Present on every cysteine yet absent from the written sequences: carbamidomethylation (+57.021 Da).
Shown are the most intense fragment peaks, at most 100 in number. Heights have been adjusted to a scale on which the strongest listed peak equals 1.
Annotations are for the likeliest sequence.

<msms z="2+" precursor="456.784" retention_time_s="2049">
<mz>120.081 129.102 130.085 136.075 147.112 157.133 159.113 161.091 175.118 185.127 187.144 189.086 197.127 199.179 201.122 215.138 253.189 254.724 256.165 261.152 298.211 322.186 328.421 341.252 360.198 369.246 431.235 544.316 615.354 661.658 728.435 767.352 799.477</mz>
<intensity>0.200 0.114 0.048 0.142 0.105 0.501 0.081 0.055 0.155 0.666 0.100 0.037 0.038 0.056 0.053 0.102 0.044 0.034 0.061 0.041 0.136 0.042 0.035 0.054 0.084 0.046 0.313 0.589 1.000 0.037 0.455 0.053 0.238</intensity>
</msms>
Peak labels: 615.354 y6, 185.127 b2, 544.316 y5, 157.133 a2, 728.435 y7, 431.235 y4, 799.477 y8, 175.118 y1, 298.211 b3, 360.198 y3, 256.165 int AIA, 341.252 a4, 369.246 b4
Interpretation: LAIALANAR (confidence 99%)
Calculated mass: 911.5553 Da | Cleavages seen: 7 of 8 | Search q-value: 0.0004 | Protein match: Rab3 GTPase-activating protein catalytic subunit (rbg-1, Q93538) | Precursor neutral mass: 911.553 Da | Order not fixed by the main ion series: N7-A8

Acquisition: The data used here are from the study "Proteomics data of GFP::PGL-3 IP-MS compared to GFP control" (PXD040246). The sample was prepared from Caenorhabditis elegans. Recorded for this sample: material: embryos; treatment: heat stress (26 °C); extract: GFP-Trap immunoprecipitation. Digest: trypsin. The instrument was Orbitrap Exploris 480, and the fragmentation method was HCD.